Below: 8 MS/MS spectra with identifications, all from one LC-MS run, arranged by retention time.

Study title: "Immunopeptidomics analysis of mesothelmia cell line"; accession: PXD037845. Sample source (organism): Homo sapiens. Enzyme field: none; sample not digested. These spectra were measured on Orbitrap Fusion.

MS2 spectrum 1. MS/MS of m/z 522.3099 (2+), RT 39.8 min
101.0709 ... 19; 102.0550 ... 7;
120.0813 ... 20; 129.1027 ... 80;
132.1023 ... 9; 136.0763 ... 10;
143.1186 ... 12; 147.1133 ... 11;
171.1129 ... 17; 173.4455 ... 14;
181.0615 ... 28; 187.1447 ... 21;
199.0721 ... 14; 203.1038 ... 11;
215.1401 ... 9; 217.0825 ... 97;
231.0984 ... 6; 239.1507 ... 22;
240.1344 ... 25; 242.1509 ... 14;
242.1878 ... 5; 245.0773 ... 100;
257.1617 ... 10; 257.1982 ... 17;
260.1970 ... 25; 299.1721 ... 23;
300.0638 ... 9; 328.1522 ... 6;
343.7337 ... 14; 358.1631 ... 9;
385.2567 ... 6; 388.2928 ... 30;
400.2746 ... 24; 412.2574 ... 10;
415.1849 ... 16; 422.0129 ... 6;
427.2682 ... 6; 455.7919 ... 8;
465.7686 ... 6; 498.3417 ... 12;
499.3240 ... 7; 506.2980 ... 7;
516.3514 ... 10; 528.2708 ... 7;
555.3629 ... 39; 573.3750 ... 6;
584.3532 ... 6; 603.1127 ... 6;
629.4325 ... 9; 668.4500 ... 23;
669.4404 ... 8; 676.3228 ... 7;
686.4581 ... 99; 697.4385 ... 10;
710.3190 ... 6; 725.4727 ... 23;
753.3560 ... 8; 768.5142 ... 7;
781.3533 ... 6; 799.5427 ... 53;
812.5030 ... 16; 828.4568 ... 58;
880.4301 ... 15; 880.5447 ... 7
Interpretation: DELGLQKKL (confidence 99%)
Molecular formula: C46H82N12O15; Precursor mass error: +2.9 ppm; Explained intensity: 55%; Protein match: E3 ubiquitin-protein ligase BRE1B (RNF40, O75150); Residues: 433-441
Interpreted peaks: 101.0709 Imm-Q | 102.0550 Imm-E | 132.1023 y1 | 143.1186 internal-LG-CO | 171.1129 internal-LG | 217.0825 a2 | 242.1509 internal-LQ | 242.1878 y2-H2O | 245.0773 b2 | 257.1617 internal-QK | 257.1982 internal-KK | 260.1970 y2 | 299.1721 internal-GLQ | 343.7337 y6++ | 358.1631 b3 | 385.2567 internal-QKK | 388.2928 y3 | 400.2746 y7++ | 412.2574 internal-LGLQ | 415.1849 b4 | 427.2682 internal-GLQK | 455.7919 y8-H2O++ | 498.3417 y4-H2O | 499.3240 y4-NH3 | 516.3514 y4 | 528.2708 b5 | 629.4325 y5 | 686.4581 y6 | 799.5427 y7

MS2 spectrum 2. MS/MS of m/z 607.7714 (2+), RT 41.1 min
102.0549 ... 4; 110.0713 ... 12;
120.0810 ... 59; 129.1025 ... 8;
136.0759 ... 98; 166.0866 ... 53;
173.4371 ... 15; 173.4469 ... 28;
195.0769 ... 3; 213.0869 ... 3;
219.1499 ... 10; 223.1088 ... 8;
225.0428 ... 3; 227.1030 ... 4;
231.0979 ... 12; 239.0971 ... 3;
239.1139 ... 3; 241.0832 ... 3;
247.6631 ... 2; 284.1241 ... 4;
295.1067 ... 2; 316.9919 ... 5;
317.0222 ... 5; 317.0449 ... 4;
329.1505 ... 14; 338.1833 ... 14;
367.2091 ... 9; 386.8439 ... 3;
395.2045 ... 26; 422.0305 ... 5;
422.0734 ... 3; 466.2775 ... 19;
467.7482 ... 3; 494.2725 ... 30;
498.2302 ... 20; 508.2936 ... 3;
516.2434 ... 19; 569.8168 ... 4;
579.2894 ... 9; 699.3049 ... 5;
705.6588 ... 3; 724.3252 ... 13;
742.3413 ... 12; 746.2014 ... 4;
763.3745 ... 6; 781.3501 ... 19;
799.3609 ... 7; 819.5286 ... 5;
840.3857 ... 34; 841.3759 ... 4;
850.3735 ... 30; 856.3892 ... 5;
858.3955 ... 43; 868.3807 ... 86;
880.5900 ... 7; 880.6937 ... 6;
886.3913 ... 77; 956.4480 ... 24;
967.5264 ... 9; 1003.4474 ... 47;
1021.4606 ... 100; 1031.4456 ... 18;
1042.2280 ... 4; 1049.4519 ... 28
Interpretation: EETRPEGSYF (confidence 99%)
Molecular formula: C53H75N13O20; Precursor mass error: +2.6 ppm; Explained intensity: 64%; Protein match: PALM2-AKAP2 fusion protein (PALM2AKAP2, Q9Y2D5); Residues: 903-912
Interpreted peaks: 102.0549 a1 | 120.0810 Imm-F | 136.0759 Imm-Y | 166.0866 y1 | 227.1030 internal-PE | 231.0979 a2 | 241.0832 b2-H2O | 284.1241 internal-PEG | 329.1505 y2 | 498.2302 b4-H2O | 516.2434 b4 | 699.3049 y6 | 724.3252 b6-H2O | 742.3413 b6 | 781.3501 b7-H2O | 799.3609 b7 | 858.3955 a8 | 868.3807 b8-H2O | 886.3913 b8 | 956.4480 y8 | 1021.4606 a9 | 1031.4456 b9-H2O | 1049.4519 b9

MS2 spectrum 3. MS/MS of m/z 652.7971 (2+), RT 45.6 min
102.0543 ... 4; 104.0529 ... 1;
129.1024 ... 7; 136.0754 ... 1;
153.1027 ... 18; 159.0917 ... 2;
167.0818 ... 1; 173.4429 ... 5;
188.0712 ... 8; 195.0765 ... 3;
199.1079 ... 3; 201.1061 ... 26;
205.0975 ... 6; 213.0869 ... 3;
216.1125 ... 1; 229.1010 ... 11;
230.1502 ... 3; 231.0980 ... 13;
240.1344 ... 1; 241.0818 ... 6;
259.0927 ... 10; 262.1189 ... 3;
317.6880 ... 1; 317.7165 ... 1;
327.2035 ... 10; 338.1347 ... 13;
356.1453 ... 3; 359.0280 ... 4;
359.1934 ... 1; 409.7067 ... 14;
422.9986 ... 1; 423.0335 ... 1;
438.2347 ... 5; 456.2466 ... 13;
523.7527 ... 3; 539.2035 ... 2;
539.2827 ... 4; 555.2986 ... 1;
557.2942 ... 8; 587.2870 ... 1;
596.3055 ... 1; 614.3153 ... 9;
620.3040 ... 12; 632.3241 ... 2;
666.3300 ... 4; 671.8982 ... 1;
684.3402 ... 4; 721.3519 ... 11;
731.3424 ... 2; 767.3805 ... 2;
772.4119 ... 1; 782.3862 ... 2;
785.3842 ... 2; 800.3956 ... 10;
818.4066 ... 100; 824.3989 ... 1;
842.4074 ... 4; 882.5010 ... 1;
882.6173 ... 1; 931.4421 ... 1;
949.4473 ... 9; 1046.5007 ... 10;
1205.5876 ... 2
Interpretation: EEPMPTKETGW (confidence 99%)
Molecular formula: C57H85N13O20S; Precursor mass error: +3.2 ppm; Explained intensity: 77%; Protein match: Serine/threonine-protein phosphatase 6 regulatory subunit 3 (PPP6R3, Q5H9R7); Residues: 710-720
Interpreted peaks: 102.0543 a1 | 104.0529 Imm-M | 159.0917 Imm-W | 199.1079 internal-PT | 201.1061 internal-PM-CO | 205.0975 y1 | 229.1010 internal-PM | 230.1502 internal-TK | 231.0980 a2 | 241.0818 b2-H2O | 259.0927 b2 | 262.1189 y2 | 327.2035 internal-PTK | 338.1347 b3-H2O | 356.1453 b3 | 359.1934 internal-TKE | 409.7067 y7++ | 456.2466 internal-PTKE | 523.7527 y9++ | 555.2986 internal-PMPTK | 557.2942 internal-PTKET | 614.3153 internal-PTKETG | 620.3040 y5 | 684.3402 internal-PMPTKE | 721.3519 y6 | 800.3956 y7-H2O | 818.4066 y7 | 931.4421 y8-H2O | 949.4473 y8 | 1046.5007 y9

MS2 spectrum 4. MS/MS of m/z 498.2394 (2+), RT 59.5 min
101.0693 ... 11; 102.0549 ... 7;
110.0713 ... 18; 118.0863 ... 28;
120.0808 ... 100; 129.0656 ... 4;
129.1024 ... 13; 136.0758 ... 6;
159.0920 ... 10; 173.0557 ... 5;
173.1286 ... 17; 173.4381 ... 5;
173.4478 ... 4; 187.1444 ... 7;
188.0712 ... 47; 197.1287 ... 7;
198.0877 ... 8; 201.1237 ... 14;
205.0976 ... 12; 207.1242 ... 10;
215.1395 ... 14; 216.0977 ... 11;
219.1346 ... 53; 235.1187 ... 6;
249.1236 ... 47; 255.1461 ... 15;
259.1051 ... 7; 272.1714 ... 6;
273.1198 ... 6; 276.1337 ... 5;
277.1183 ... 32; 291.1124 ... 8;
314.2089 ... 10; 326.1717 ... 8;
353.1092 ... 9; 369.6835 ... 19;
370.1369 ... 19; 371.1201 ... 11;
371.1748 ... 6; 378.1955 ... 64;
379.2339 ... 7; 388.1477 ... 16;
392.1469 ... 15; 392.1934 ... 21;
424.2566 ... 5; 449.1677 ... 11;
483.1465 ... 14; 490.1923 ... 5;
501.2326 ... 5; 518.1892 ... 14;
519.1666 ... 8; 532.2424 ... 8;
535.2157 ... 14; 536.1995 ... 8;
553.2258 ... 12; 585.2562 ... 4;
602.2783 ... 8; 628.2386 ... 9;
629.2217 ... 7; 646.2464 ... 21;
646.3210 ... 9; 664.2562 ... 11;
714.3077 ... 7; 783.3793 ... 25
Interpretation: FEDGSQLTV (confidence 99%)
Molecular formula: C43H66N10O17; Precursor mass error: +3.5 ppm; Explained intensity: 42%; Protein match: Lysine-specific demethylase 4B (KDM4B, O94953); Residues: 1010-1018
Interpreted peaks: 102.0549 Imm-E | 118.0863 y1 | 120.0808 Imm-F | 201.1237 y2-H2O | 219.1346 y2 | 249.1236 a2 | 259.1051 b2-H2O | 273.1198 internal-GSQ | 277.1183 b2 | 314.2089 y3-H2O | 388.1477 internal-DGSQ | 392.1469 b3 | 449.1677 b4 | 518.1892 b5-H2O | 536.1995 b5 | 646.2464 b6-H2O | 664.2562 b6

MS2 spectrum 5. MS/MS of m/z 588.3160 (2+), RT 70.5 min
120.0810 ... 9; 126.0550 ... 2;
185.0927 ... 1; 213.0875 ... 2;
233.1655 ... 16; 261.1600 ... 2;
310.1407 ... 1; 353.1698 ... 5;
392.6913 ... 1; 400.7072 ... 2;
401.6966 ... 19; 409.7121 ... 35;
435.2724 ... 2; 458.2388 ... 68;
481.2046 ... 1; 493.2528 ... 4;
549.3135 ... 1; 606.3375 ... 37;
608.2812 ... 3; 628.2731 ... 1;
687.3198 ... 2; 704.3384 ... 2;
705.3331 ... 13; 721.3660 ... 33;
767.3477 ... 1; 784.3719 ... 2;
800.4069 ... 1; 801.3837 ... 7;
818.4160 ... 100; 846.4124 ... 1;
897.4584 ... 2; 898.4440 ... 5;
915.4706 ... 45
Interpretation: FIPPDGNFRL (confidence 99%)
Molecular formula: C56H82N14O14; Precursor mass error: +3.4 ppm; Explained intensity: 88%
Interpreted peaks: 120.0810 Imm-F | 185.0927 internal-PD-CO | 213.0875 internal-PD | 233.1655 a2 | 261.1600 b2 | 310.1407 internal-PPD | 400.7072 y7-H2O++ | 409.7121 y7++ | 435.2724 y3 | 458.2388 y8++ | 481.2046 internal-PPDGN | 549.3135 y4 | 606.3375 y5 | 628.2731 internal-PPDGNF | 687.3198 internal-PDGNFR | 704.3384 y6-NH3 | 721.3660 y6 | 800.4069 y7-H2O | 801.3837 y7-NH3 | 818.4160 y7 | 897.4584 y8-H2O | 898.4440 y8-NH3 | 915.4706 y8

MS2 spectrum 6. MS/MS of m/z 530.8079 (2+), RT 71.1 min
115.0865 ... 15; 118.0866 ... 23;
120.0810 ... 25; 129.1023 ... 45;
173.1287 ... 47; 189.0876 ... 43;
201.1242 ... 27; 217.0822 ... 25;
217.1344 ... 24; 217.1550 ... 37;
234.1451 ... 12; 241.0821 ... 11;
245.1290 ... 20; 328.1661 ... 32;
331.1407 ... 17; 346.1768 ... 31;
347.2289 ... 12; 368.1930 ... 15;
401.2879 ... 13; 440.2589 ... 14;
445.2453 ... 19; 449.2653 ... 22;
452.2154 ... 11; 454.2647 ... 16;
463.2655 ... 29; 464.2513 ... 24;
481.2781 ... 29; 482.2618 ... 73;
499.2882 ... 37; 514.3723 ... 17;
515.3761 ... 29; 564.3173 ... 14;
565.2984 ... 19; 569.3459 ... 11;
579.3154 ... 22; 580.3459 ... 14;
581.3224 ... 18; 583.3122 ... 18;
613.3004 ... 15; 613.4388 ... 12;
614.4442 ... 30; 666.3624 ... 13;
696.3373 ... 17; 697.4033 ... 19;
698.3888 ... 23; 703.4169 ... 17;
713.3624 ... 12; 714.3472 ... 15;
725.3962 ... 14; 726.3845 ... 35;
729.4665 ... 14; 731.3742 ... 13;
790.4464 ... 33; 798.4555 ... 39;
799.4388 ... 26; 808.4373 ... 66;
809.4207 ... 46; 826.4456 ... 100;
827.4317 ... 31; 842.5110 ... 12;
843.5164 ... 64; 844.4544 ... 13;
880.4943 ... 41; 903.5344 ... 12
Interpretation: QEKLPFTVV (confidence 90%)
Molecular formula: C50H81N11O14; Precursor mass error: +4.5 ppm; Explained intensity: 35%; Protein match: GPI-anchor transamidase component PIGS (PIGS, Q96S52); Residues: 79-87
Interpreted peaks: 118.0866 y1 | 120.0810 Imm-F | 217.1550 y2 | 241.0821 b2-NH3 | 328.1661 internal-PFT-H2O | 346.1768 internal-PFT | 368.1930 b3-H2O | 445.2453 internal-PFTV | 463.2655 b8-H2O++ | 481.2781 b4-H2O | 482.2618 b4-NH3 | 499.2882 b4 | 579.3154 b5-NH3 | 725.3962 b6-H2O | 726.3845 b6-NH3 | 826.4456 b7-H2O | 827.4317 b7-NH3 | 844.4544 b7

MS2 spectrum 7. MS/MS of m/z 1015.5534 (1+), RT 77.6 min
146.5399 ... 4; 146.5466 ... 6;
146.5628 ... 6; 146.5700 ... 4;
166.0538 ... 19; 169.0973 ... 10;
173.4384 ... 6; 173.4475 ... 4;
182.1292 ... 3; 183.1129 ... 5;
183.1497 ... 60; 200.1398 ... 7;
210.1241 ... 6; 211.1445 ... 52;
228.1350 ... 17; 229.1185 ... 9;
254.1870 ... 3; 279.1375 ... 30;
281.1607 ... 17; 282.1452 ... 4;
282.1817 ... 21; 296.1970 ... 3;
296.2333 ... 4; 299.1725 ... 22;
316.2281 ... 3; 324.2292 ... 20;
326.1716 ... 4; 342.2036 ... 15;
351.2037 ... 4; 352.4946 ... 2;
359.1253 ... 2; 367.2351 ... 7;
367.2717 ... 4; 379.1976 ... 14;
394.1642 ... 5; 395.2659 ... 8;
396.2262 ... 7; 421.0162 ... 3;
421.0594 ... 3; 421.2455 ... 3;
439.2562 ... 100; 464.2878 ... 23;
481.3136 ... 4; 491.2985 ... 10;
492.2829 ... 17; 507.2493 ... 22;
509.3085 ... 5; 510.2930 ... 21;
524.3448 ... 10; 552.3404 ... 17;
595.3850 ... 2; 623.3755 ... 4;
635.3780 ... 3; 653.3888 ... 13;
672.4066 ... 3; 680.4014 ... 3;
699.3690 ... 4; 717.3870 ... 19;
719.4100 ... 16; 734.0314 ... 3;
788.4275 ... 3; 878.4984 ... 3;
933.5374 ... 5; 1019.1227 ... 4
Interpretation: QVAPIIDLM(ox) (confidence 99%)
Molecular formula: C45H78N10O14S; Precursor mass error: +4.1 ppm; Explained intensity: 56%; Protein match: Ankyrin repeat domain-containing protein 13B (ANKRD13B, Q86YJ7); Residues: 385-393
Interpreted peaks: 166.0538 y1 | 200.1398 a2 | 228.1350 b2 | 279.1375 y2 | 282.1817 internal-API | 299.1725 b3 | 324.2292 internal-PII | 342.2036 internal-IID | 379.1976 b4-NH3 | 394.1642 y3 | 395.2659 internal-APII | 396.2262 b4 | 439.2562 internal-PIID | 481.3136 a5 | 491.2985 b5-H2O | 492.2829 b5-NH3 | 507.2493 y4 | 509.3085 b5 | 552.3404 internal-PIIDL | 653.3888 y6-CH4SO | 699.3690 y6-H2O | 717.3870 y6 | 719.4100 b7-H2O | 788.4275 y7

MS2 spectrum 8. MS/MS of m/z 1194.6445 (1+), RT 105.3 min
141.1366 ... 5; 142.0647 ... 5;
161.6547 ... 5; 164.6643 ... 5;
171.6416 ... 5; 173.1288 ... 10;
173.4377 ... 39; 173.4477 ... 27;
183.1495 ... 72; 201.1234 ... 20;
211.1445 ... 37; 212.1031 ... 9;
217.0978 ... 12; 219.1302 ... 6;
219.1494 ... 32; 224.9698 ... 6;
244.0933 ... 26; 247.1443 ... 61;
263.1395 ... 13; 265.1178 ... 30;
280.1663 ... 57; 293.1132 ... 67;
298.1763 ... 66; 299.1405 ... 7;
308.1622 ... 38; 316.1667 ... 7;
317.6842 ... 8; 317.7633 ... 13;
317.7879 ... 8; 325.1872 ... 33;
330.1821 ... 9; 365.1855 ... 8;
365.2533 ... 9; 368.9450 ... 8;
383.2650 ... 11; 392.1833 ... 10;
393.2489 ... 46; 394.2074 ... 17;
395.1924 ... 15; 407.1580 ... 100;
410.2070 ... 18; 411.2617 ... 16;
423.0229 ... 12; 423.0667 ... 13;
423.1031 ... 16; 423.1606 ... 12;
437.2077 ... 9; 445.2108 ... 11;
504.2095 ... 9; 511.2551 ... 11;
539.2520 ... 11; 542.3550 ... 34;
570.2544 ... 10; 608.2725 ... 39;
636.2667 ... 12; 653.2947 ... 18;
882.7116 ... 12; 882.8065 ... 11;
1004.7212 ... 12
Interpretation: FVYENPISLL (confidence 90%)
Molecular formula: C58H87N11O16; Precursor mass error: +3.3 ppm; Explained intensity: 16%; Protein match: Rhomboid domain-containing protein 2 (RHBDD2, Q6NTF9); Residues: 68-77
Interpreted peaks: 219.1494 a2 | 247.1443 b2 | 410.2070 b3 | 511.2551 a4 | 539.2520 b4 | 542.3550 y5 | 636.2667 b5-NH3 | 653.2947 b5